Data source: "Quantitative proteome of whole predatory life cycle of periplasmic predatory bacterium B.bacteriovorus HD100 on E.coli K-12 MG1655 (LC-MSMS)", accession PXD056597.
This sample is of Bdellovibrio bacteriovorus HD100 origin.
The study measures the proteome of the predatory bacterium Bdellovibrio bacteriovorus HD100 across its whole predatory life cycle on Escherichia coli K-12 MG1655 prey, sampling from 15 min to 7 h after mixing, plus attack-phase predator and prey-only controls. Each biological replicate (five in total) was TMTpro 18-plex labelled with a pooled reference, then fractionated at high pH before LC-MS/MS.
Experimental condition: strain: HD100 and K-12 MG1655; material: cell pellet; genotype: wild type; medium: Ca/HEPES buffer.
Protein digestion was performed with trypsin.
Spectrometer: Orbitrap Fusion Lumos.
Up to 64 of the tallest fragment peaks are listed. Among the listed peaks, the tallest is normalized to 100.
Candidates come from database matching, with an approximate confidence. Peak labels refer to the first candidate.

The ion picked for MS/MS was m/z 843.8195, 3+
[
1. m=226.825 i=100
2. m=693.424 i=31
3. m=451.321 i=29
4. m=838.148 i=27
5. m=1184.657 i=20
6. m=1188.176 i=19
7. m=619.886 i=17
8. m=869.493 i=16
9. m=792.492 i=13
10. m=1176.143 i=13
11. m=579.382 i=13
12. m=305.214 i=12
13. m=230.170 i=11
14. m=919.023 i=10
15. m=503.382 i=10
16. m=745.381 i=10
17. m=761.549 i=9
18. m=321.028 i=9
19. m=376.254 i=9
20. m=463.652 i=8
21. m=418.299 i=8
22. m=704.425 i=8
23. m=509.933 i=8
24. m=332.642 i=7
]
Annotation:
  305.214 cleaved tag
  376.254 b1
  451.321 y1
  579.382 y2
  619.886 b6++
  693.424 y3
  792.492 y4
  838.148 precursor-NH3+++
  869.493 b10++
  919.023 b11++
Proposed peptides:
1. [TMTpro]-ASTLK[TMTpro]EQNEQVNQK[TMTpro], 90%
Modifications: a TMTpro tag on the N-terminus, a TMTpro tag on K5 and a TMTpro tag on K14 | Chemical formula: C90[13C]21H188N24[15N]6O35 | Precursor mass error: -0.5 ppm | Cleavages seen: 6 of 13 | Protein's organism: Bdellovibrio bacteriovorus | Residues the ladder does not order: S2-E6, Q7-Q10